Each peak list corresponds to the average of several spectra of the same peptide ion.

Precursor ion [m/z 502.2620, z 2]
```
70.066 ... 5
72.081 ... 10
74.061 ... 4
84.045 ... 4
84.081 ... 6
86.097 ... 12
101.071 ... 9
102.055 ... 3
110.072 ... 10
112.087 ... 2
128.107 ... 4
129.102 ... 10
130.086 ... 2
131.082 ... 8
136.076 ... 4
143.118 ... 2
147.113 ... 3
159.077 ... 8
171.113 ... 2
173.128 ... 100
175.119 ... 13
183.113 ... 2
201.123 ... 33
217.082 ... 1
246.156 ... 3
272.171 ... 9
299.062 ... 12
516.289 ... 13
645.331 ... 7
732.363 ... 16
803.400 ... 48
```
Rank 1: TVASEGNVAR [very strong]
PTMs: none | Calculated mass: 1002.5094 Da | Share of listed intensity explained: 76% | Bond coverage: 6 of 9 | From protein: Large ribosomal subunit protein bL31B (ykgM, P0A7N1) | Taxon: Escherichia coli
Ion assignments:
* 175.119 = y1+
* 246.156 = y2+
* 516.289 = y5+
* 645.331 = y6+
* 732.363 = y7+
* 803.400 = y8+
* 201.123 = b2+
* 183.113 = b2-H2O+
* 74.061 = a1+
* 173.128 = a2+
* 131.082 = int(AS-CO)
* 143.118 = int(VA-CO)
* 159.077 = int(AS)
* 171.113 = int(VA)
* 217.082 = int(SE)
* 72.081 = Imm-V
* 84.045 = Imm-E-H2O
* 102.055 = Imm-E
* 112.087 = Imm-R-NH3

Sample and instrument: The analysed material came from Escherichia coli. Ion dissociation was performed by HCD.